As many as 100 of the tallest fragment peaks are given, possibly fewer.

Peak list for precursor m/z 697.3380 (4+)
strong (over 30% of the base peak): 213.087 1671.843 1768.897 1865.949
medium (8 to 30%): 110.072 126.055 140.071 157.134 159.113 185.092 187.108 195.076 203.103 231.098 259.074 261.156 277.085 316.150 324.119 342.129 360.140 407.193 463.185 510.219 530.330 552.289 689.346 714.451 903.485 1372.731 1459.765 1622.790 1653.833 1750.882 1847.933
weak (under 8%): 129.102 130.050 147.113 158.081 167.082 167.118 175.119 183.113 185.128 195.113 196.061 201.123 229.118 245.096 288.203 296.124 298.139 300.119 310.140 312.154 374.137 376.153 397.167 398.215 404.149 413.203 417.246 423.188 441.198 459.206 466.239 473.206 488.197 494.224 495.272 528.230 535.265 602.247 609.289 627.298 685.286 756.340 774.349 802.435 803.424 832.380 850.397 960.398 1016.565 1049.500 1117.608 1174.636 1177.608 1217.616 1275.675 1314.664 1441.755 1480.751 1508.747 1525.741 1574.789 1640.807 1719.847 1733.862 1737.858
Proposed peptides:
1. ETEVSVEM[Oxidation]PPPDSPTGTITLHGPHNK (prob. 99%)
Calculated monoisotopic mass: 2785.3229 Da
Error: +0.0 ppm
Residues the ladder does not order: E1-T2, S5-E7
Explained peaks: 110.072 imm(H), 129.102 y1-H2O, 147.113 y1, 159.113 internal-VS-CO, 167.082 internal-SP-H2O, 167.118 internal-PP-CO, 185.092 internal-SP, 187.108 internal-VS, 195.113 internal-PP, 201.123 internal-EV-CO, 203.103 a2, 213.087 b2-H2O, 229.118 internal-EV, 231.098 b2, 245.096 internal-M[Oxidation]P, 259.074 internal-EM[Oxidation]-H2O, 261.156 y2, 277.085 internal-EM[Oxidation], 298.139 internal-EVS-H2O, 300.119 internal-PDS, 310.140 internal-PPD, 316.150 internal-EVS, 342.129 b3-H2O, 360.140 b3, 374.137 internal-EM[Oxidation]P, 376.153 internal-VEM[Oxidation], 398.215 y3, 407.193 internal-PPPD, 441.198 b4-H2O, 459.206 b4, 463.185 internal-SVEM[Oxidation], 473.206 internal-VEM[Oxidation]P, 494.224 internal-PPPDS, 495.272 y4, 528.230 b5-H2O, 535.265 y5-NH3, 552.289 y5, 627.298 b6-H2O, 689.346 y6, 756.340 b7-H2O, 774.349 b7, 802.435 y7, 903.485 y8, 1016.565 y9, 1117.608 y10, 1174.636 y11, 1275.675 y12, 1372.731 y13, 1441.755 y14-H2O, 1459.765 y14, 1574.789 y15, 1653.833 y16-H2O, 1671.843 y16, 1750.882 y17-H2O, 1768.897 y17, 1847.933 y18-H2O, 1865.949 y18

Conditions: Organisms in this study: Spodoptera frugiperda and Trichoplusia ni. Protein digestion was performed with trypsin. Charge deconvolution was applied to those fragments whose charge was readable.